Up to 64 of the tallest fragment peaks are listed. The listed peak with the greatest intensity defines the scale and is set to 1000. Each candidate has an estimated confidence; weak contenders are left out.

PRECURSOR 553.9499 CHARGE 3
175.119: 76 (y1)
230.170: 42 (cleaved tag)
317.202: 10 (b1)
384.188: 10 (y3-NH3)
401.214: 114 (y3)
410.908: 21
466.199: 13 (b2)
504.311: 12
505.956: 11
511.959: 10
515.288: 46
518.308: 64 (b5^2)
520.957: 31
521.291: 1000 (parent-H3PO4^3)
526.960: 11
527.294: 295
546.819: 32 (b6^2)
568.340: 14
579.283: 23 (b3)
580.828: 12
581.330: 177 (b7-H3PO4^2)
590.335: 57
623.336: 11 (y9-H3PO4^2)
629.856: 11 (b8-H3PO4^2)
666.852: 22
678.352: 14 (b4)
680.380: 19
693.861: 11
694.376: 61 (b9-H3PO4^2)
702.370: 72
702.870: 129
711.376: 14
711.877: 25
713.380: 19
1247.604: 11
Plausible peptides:
1. [+229.1629]-SC[+45.9877]LVK[+229.1629]GS[+79.9663]PER (confidence 0.99)
Formula: C61[13C]8H121N16[15N]2O22PS2; Calculated mass: 1658.8291 Da; Error: -0.7 ppm; Matched intensity: 66%; Bond coverage: 8 of 9; Species: Mus musculus; Neutral mass: 1658.828 Da; Order not shown by the fragments: P8-E9

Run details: In terms of species, the sample is from Mus musculus. Experimental condition: strain: C57BL/6J; material: quadriceps muscle; extract: TiO2 phosphopeptide enrichment (acetyl-lysine flow-through); sex: female; mixed groups: young, aged, aged + Corylin, pooled reference. Cleaved with trypsin. Instrument = Orbitrap Fusion Lumos.